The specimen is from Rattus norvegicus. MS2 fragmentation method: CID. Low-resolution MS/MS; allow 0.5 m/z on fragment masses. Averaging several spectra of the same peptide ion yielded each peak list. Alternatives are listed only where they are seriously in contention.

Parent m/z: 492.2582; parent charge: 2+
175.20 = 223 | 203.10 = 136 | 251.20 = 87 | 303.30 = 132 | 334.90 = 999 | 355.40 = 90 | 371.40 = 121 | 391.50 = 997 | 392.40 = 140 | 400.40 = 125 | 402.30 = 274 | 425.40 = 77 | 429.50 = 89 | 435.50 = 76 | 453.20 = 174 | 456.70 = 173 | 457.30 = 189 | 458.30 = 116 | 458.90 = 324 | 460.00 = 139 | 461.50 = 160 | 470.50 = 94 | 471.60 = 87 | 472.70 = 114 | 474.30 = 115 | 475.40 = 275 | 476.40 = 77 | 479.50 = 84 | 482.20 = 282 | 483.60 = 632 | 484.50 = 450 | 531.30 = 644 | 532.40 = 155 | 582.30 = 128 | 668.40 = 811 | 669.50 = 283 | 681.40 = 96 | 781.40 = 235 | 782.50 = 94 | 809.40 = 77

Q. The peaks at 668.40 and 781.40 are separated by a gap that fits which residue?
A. The distance between the peaks is 113.00, which fits the residue mass of leucine or isoleucine (L/I), 113.08.

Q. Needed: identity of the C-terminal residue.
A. R = arginine.

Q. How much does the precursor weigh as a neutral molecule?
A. First m/z − 1.00728, then × 2: 982.502 Da.

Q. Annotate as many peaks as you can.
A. y2 (303.30), y3 (402.30), y4 (531.30), y5 (668.40), y5 2+ (334.90), y6 (781.40), y6 2+ (391.50), b2 (203.10), b4 (453.20), b5 (582.30), b6 (681.40), b7 (809.40), a4 (425.40), y1 or a2 (175.20), p-H2O 2+ (483.60), y4 13C (532.40), y5 13C (669.50), y6 13C (782.50)

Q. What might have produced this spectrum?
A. AMIHEVQR
Conf.: 99%